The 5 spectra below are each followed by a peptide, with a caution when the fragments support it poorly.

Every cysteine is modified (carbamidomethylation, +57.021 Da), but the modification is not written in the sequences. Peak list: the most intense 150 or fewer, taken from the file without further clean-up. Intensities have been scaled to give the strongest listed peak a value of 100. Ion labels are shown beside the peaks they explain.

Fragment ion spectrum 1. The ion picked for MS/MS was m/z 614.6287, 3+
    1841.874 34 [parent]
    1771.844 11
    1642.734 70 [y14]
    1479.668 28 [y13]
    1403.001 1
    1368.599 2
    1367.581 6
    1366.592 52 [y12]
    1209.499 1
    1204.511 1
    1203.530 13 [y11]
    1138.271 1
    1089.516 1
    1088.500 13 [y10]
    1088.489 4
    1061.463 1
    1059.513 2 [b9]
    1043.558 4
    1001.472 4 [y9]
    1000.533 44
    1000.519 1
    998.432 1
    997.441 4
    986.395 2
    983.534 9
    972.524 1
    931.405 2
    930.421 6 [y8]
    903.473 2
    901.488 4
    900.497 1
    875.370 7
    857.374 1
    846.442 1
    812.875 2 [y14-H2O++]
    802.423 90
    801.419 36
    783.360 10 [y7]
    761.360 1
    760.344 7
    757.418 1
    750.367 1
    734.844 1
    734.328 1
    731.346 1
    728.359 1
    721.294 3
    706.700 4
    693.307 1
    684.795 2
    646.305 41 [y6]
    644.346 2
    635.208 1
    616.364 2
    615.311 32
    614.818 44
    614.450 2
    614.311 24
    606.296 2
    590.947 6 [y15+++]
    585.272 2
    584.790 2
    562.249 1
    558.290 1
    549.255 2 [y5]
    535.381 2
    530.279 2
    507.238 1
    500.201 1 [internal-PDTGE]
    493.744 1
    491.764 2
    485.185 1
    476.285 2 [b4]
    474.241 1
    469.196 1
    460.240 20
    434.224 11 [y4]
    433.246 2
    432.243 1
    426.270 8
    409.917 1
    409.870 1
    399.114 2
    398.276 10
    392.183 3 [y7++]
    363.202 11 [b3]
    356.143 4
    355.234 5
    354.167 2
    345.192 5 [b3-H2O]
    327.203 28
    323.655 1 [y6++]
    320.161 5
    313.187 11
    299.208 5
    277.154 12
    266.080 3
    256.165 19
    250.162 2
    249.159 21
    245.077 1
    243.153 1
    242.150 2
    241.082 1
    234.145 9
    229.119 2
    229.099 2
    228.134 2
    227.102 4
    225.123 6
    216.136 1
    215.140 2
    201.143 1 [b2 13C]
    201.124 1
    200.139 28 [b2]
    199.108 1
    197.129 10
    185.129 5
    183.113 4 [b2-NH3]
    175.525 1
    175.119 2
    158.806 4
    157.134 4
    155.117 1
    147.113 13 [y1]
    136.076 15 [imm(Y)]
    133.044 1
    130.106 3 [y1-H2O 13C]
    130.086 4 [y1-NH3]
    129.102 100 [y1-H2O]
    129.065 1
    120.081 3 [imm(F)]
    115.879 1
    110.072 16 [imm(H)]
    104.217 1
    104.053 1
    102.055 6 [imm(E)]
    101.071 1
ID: AKYIYDSAFHPDTGEK
Confidence: 0.99
Theoretical neutral mass: 1840.8632 Da; Precursor error: +0.6 ppm; Backbone bonds with an ion: 13 of 15; Observed mass: 1840.864 Da; Order not fixed by the main ion series: T13-E15

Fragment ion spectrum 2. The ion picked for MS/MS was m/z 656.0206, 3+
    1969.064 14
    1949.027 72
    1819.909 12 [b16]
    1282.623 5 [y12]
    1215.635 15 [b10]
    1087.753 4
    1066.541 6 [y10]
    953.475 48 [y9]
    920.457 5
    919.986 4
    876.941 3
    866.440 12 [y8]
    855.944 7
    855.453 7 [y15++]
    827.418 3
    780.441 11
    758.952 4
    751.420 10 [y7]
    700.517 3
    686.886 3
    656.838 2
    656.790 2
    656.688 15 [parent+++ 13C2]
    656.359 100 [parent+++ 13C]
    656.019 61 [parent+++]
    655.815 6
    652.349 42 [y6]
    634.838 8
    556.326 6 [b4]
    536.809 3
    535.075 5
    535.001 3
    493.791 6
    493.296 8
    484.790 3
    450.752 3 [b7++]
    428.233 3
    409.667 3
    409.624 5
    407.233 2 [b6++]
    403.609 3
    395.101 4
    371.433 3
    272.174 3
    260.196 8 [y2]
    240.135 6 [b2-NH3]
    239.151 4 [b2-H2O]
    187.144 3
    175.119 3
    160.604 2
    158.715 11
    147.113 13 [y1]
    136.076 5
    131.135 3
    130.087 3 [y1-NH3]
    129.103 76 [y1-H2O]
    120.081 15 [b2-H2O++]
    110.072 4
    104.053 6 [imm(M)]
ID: KQWLKESISDVGFGMLK
Confidence: 0.99
Theoretical neutral mass: 1965.0394 Da; Precursor error: +0.3 ppm; Backbone bonds with an ion: 11 of 16; Observed mass: 1965.040 Da; Order not fixed by the main ion series: K1-Q2, W3-L4, G12-M15

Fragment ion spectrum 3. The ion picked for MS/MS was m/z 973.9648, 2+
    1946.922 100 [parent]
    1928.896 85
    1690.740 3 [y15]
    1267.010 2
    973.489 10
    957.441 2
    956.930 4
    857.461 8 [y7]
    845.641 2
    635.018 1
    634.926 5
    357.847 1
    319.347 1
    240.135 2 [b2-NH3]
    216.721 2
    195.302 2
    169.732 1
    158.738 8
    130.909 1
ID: QKNGDTSTEEPMLNVQR
Confidence: 0.60
Observed mass: 1945.915 Da

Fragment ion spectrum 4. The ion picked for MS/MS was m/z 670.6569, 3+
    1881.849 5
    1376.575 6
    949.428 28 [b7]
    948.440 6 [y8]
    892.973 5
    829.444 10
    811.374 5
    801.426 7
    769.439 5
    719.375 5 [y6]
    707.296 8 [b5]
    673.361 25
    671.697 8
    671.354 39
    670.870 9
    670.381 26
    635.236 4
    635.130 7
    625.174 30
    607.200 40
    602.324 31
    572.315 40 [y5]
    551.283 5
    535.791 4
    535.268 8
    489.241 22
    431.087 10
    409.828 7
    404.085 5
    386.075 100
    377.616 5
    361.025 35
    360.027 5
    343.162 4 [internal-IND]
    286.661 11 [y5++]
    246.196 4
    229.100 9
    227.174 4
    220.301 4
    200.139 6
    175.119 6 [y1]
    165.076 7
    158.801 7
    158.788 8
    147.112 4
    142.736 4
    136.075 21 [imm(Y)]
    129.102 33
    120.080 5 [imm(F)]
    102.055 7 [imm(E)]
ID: RYEEELEINDFPQTAR
Confidence: 0.90
Theoretical neutral mass: 2008.9490 Da; Precursor error: -0.1 ppm; Backbone bonds with an ion: 6 of 15; Observed mass: 2008.949 Da; Order not fixed by the main ion series: R1-E5, L6-E7, N9-D10, P12-A15

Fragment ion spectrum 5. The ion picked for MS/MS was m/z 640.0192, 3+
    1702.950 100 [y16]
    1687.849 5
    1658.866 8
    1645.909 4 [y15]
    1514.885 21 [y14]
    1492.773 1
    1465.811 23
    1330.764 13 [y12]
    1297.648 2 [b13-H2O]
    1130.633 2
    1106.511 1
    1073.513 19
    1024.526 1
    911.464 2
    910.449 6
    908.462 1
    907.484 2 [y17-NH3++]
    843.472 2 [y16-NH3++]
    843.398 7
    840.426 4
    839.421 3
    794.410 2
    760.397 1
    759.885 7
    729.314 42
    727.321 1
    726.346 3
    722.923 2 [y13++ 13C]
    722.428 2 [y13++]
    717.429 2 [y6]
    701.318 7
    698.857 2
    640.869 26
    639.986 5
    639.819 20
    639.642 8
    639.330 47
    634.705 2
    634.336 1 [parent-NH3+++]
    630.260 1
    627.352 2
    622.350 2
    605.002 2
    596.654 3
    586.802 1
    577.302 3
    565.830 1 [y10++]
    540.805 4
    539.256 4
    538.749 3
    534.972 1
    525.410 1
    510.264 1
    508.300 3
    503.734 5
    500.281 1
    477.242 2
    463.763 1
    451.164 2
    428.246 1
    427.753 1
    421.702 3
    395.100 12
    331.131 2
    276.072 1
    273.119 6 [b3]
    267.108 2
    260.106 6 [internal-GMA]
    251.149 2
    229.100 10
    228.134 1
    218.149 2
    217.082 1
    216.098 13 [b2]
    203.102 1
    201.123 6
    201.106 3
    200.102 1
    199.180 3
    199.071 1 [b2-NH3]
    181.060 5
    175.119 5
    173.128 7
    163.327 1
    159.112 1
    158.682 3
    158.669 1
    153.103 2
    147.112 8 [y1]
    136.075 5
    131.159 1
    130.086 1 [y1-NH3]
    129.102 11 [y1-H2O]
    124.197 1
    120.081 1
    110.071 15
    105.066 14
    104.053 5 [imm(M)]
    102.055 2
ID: SQGMALSLGDKINLSQKK
Confidence: 0.90
Theoretical neutral mass: 1917.0353 Da; Precursor error: +0.2 ppm; Backbone bonds with an ion: 8 of 17; Observed mass: 1917.036 Da; Order not fixed by the main ion series: S1-Q2, S7-L8, G9-I12, N13-K17

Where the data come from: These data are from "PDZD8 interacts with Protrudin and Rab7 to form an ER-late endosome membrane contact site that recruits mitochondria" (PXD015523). The origin of the sample is Homo sapiens. DSP-crosslinked HCT116 lysates; antibody pull-down on protein G magnetic beads, on-column trypsin digestion, C18 StageTips; 50 cm PepMap column, 140 min gradient, Q Exactive Plus, data-dependent top-10 HCD; MaxQuant/Andromeda peak lists. The protease here was trypsin. MS/MS acquired on Q Exactive Plus. Peaks come from MaxQuant's processed lists, in which most multiply charged fragments are given as 1+.